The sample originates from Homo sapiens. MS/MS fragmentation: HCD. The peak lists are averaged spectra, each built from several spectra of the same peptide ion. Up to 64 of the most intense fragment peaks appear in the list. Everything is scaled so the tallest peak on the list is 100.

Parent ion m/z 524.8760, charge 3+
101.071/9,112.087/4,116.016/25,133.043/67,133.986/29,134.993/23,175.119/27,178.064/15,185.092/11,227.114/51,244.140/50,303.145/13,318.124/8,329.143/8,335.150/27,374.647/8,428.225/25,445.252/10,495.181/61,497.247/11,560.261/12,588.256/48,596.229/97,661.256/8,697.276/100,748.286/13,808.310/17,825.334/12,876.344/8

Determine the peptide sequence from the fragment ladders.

Precursor m/z 524.8760 at 3+ works out to 1571.606 Da neutral mass.

Starting from water plus a proton (19.018), the y series reads from the C-terminus:
y1 175.119: +156.101 = R
y? 335.150: +160.031 = a mass that would fit C + G
y? 495.181: +160.031 = a mass that would fit C + G
y? 596.229: +101.048 = T
y? 697.276: +101.047 = T
y? 825.334: +128.058 = Q
Delta (MH+ - last y): 747.28 = a gap (residues unknown)

b ladder, starting at 1.007 for a proton, read from the N-terminus:
b2 244.140: +243.133 = a mass that would fit D + K, or R + S
b4 428.225: +184.085 = a mass that would fit P + S
b? 588.256: +160.031 = a mass that would fit C + G
b? 748.286: +160.030 = a mass that would fit C + G
b? 876.344: +128.058 = Q

Sequence with mass gaps: [243.133 Da][184.085 Da][160.031 Da][160.030 Da]QTT[160.031 Da][160.031 Da]R.

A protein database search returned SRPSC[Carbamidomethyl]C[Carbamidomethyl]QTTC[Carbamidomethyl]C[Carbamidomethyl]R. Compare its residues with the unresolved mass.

- SR: calculated 243.133, observed 243.133
- PS: calculated 184.085, observed 184.085
- C[Carbamidomethyl]: calculated 160.031, observed 160.031
- C[Carbamidomethyl]: calculated 160.031, observed 160.030
- C[Carbamidomethyl]: calculated 160.031, observed 160.031
- C[Carbamidomethyl]: calculated 160.031, observed 160.031
Peptide mass: 1571.606 Da (calculated).

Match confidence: 99%
Fragment matches: imm Q (101.07); imm R-NH3 (112.09); imm C(cam) (133.04); y1+ (175.12); int. PS (185.09); b2-NH3+ (227.11); b2+ (244.14); y2-NH3+ (318.12); y2+ (335.15); b6++ (374.65); b4+ (428.23); y3+ (495.18); a5+ (560.26); b5+ (588.26); y4+ (596.23); y5+ (697.28); b6+ (748.29); y6-NH3+ (808.31); y6+ (825.33); b7+ (876.34)